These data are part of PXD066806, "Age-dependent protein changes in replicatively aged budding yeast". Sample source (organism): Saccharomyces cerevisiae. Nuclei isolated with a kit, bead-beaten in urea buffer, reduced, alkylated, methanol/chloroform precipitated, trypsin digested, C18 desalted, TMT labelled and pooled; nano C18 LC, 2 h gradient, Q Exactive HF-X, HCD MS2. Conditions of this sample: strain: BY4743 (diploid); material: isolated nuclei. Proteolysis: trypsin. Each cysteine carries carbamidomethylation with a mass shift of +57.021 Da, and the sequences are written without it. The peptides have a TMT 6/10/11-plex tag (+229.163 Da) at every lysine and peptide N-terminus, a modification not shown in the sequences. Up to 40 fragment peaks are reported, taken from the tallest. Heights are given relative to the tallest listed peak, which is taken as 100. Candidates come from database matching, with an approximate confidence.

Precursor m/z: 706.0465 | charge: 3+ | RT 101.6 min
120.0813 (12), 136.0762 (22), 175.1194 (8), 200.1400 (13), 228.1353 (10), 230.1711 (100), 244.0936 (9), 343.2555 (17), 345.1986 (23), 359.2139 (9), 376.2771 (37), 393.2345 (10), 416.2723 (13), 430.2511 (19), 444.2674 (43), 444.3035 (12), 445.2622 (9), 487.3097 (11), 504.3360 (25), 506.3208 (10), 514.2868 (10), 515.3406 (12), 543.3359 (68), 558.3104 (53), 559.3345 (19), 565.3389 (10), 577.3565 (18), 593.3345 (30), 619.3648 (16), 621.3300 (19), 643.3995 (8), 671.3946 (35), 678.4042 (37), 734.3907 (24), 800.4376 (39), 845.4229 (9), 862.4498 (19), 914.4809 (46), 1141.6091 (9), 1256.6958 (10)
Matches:
1) AEQLENLNIQDDQK | 99%
Formula: C84[13C]8H152N22[15N]2O32
Calculated monoisotopic mass: 2115.1214 Da
Mass error: -1.7 ppm
Intensity explained: 50%
Backbone bonds with an ion: 11 of 13
From protein: Polyadenylate-binding protein, cytoplasmic and nuclear (PAB1, P04147)
Location: 9-22
Taxon: Saccharomyces cerevisiae
Neutral mass: 2115.118 Da
Termini: one end was not made by the enzyme
Identified fragments: y1+ (376.2771); y2+ (504.3360); y3+ (619.3648); y4+ (734.3907); y5+ (862.4498); b2+ (430.2511); b3+ (558.3104); b4+ (671.3946); b5+ (800.4376); b6+ (914.4809); b8+ (1141.6091); y2-NH3+ (487.3097); y5-NH3+ (845.4229); a4+ (643.3995); whole tag (230.1711)